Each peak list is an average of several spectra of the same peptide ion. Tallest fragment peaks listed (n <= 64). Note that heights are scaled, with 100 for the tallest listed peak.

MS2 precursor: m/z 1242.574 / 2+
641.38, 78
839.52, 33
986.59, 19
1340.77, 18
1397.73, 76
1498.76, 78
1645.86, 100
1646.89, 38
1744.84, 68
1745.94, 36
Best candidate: AEDPDLVVFTGDNIYGADSTDAAK
Confidence: 90%
PTMs: none | Monoisotopic mass: 2483.1340 Da | Intensity explained: 100%
Fragment ions:
641.38, 78 "b6"
839.52, 33 "b8"
986.59, 19 "b9"
1340.77, 18 "y13"
1397.73, 76 "y14"
1498.76, 78 "y15"
1645.86, 100 "y16"
1646.89, 38 "y16 M+1"
1744.84, 68 "y17"
1745.94, 36 "y17 M+1"

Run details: The sample was obtained from Zea mays. The data were collected using HCD fragmentation. MS2 resolution: low (0.5 m/z tolerance).